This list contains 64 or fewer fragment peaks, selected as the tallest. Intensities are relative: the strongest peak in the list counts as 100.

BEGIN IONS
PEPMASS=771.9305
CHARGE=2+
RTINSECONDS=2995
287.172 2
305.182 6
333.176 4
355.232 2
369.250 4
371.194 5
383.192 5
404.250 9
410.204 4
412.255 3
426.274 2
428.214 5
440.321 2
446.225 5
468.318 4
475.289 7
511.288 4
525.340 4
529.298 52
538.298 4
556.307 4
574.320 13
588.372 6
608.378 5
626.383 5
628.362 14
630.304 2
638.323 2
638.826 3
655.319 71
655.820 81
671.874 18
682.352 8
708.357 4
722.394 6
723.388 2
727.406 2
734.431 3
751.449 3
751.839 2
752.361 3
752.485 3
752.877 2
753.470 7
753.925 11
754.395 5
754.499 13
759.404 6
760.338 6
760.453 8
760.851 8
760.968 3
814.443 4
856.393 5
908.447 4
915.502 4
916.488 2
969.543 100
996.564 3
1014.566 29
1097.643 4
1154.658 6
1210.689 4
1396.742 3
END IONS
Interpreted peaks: [(333.176, "y3 +GQ[+0.9840]K"), (529.298, "y5 +PV"), (628.362, "y6 +V"), (759.404, "y7 +M"), (969.543, "y9 +PI"), (1097.643, "y10 +K"), (1154.658, "y11 +G"), (671.874, "y13^2 +ST"), (722.394, "y14^2 +T"), (446.225, "b5"), (574.320, "b6 +K"), (915.502, "b9 +PIM"), (1014.566, "b10 +V"), (556.307, "b11^2 +P"), (1210.689, "b12 +V"), (1396.742, "b14 +GQ[+0.9840]"), (371.194, "b4-H2O"), (428.214, "b5-H2O"), (996.564, "b10-H2O"), (287.172, "internal TGK"), (383.192, "internal PVGQ[+0.9840]")]
Leading candidate: VTSTGKPIMVPVGQ[+0.9840]K
Confidence: 98%
Calculated mass: 1541.8487 Da | Error: -1.5 ppm | Share of listed intensity explained: 46% | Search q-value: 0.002

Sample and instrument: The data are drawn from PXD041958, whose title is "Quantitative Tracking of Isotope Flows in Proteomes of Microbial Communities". The sample: organism: acid mine drainage microbial community; material: biofilm; time: time point 0; setting: laboratory bioreactor, 40 °C, aerobic. Proteins were subjected to digestion with trypsin. Spectra from LTQ Orbitrap Velos, fragmentation method CID.